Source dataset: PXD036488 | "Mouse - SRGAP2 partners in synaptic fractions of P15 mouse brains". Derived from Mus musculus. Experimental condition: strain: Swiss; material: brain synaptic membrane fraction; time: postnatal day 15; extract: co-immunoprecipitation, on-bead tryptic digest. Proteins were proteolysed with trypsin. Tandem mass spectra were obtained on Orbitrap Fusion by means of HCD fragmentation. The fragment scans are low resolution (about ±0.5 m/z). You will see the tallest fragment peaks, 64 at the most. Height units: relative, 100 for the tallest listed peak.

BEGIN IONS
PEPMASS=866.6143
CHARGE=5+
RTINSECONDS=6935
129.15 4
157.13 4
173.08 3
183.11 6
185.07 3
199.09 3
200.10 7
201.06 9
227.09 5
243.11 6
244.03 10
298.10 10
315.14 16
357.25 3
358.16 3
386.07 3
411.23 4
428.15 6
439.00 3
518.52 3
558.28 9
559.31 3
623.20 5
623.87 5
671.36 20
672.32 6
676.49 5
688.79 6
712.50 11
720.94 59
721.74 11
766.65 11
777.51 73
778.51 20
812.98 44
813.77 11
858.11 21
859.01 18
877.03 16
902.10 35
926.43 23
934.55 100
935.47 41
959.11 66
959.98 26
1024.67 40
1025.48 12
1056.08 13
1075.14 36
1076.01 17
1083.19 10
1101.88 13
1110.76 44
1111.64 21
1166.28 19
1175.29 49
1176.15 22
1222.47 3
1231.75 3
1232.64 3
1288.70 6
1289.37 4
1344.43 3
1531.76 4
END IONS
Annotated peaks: 129.15 = y1-18 | 200.10 = y2-18 | 201.06 = y2-17 | 558.28 = b9^2+ | 671.36 = b11^2+ | 676.49 = y6 | 720.94 = b12^2+ | 766.65 = y13^2+ | 777.51 = b13^2+ | 812.98 = b14^2+ | 877.03 = b15^2+ | 902.10 = y16^2+ | 926.43 = y25^3+ | 934.55 = b16^2+ | 959.11 = y17^2+ | 1024.67 = y18^2+ | 1075.14 = y19^2+ | 1101.88 = y20-18^2+ or y20-17^2+ | 1110.76 = y20^2+ or y30^3+ | 1166.28 = y21-18^2+ | 1175.29 = y21^2+ | 1231.75 = y22^2+ | 1288.70 = y11 | 1289.37 = y23^2+ | 1531.76 = y13
Suggested sequence: SFNNHRPM[Oxidation]DPEVIAQDIEATMNSALNELQELERQSSAK
Match confidence: strong, 90%
Modified residues: oxidation on M8 | Elemental formula: C180H290N54O66S2 | Error: -2.0 ppm | Share of listed intensity explained: 65% | Bond coverage: 15 of 37 | Species: Mus musculus | Order taken from the database: S1-D9, P10-E11, E18-A19, S23-L25, N26-E27, L28-E32, R33-K38